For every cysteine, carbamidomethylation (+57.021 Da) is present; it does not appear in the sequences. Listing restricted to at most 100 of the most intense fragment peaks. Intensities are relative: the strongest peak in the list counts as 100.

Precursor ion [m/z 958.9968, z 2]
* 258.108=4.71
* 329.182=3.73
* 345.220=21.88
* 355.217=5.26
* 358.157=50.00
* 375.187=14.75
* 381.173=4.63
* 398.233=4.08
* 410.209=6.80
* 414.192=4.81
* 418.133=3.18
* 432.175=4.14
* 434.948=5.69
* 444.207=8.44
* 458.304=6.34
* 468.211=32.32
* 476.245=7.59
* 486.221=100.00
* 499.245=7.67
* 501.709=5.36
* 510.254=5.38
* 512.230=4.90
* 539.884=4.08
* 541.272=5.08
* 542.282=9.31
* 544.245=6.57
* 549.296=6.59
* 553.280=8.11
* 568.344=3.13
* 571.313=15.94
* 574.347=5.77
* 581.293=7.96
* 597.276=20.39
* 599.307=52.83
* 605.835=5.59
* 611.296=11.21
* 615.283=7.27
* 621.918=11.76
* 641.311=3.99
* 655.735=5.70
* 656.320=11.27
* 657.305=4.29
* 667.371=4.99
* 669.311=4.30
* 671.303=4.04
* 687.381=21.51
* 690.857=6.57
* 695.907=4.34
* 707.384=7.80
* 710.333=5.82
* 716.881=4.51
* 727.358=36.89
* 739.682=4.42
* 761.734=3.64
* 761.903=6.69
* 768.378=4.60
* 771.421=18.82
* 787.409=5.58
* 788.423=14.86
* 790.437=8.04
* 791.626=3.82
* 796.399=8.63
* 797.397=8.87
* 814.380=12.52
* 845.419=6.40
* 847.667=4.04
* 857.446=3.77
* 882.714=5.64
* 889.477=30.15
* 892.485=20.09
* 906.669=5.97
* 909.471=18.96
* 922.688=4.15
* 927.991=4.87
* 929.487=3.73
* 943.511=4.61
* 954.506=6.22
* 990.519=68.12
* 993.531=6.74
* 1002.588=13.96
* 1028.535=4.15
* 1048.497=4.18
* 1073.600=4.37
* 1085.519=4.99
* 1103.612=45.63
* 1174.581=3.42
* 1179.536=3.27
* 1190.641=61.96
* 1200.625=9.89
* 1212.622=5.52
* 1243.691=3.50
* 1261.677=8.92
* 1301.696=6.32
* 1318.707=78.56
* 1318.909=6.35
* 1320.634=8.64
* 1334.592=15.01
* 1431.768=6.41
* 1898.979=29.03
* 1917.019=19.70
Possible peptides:
#1 DIEQIGASLTTTNDILGR - confident
Calculated monoisotopic mass: 1915.9851 Da | Mass error: -3.1 ppm | Backbone bonds with an ion: 12 of 17 | Order not fixed by the main ion series: D1-E3, N13-D14, L16-R18
Peak annotations:
345.220: y3
458.304: y4
687.381: y6
788.423: y7
889.477: y8
990.519: y9
1103.612: y10
1190.641: y11
1261.677: y12
1318.707: y13
1431.768: y14
358.157: b3
486.221: b4
599.307: b5
656.320: b6
727.358: b7
814.380: b8
1028.535: b10
707.384: y14-18^2
771.421: y15-18^2
892.485: y17-18^2
468.211: b4-18
581.293: b5-18
710.333: b7-17
796.399: b8-18
909.471: b9-18
1212.622: b12-18
258.108: internal EQ
329.182: internal IGAS
432.175: internal TTND
444.207: internal TNDI
797.397: b8-18 iso1

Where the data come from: The sample is from Flavobacterium johnsoniae. Protease for the digest: trypsin. Acquisition was done on timsTOF Pro.